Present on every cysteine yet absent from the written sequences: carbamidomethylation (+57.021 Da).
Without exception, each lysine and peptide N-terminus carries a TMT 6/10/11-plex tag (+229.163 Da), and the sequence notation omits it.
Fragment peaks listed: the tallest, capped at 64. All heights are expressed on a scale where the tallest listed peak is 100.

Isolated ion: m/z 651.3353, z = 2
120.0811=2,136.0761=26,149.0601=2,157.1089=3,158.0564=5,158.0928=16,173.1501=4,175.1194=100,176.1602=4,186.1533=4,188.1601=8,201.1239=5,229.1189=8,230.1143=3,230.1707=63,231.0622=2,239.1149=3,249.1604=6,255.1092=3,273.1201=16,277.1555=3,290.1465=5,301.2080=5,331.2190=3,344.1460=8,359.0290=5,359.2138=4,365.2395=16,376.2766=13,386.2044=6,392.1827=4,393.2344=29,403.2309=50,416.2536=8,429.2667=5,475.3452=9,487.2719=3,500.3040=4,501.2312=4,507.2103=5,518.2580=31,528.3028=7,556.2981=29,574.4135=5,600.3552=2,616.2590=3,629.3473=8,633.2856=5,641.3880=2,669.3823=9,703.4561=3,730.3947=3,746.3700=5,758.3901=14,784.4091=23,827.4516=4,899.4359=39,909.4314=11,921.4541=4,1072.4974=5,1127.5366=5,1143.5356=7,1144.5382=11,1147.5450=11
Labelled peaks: {"immonium Y": 136.08, "y1-H2O+": 157.11, "y1-NH3+": 158.09, "y1+": 175.12, "internal-LN(deam)-CO": 201.12, "internal-LN(deam)": 229.12, "tag ion": 230.17, "internal-N(deam)D": 231.06, "internal-YL-CO": 249.16, "y2-NH3+": 273.12, "internal-YL": 277.16, "y2+": 290.15, "internal-LN(deam)D": 344.15, "a1+": 365.24, "y3-NH3+": 386.20, "internal-YLN(deam)": 392.18, "b1+": 393.23, "y3+": 403.23, "y4-NH3+": 501.23, "internal-YLN(deam)D": 507.21, "y4+": 518.26, "a2+": 528.30, "b2+": 556.30, "y5-NH3+": 616.26, "y5+": 633.29, "a3+": 641.39, "b3+": 669.38, "y6+": 746.37, "b4+": 784.41, "b5+": 899.44, "y7+": 909.43}
Leading candidate: YYLN(deam)DLDR - confident
Molecular formula: C56[13C]4H89N12[15N]O19 | Calculated mass: 1300.6502 Da | Error: +4.5 ppm | Cleavages seen: 7 of 7 | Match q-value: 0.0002 | Measured neutral mass: 1300.656 Da | Order taken from the database: none

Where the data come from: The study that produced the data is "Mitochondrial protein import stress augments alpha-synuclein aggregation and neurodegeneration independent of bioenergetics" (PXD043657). This one is from Mus musculus. Experimental condition: material: spinal cord, Triton X-100 insoluble fraction; extract: 0.5% Triton X-100 insoluble fraction. enzyme=trypsin. Acquisition instrument: Orbitrap Fusion Lumos.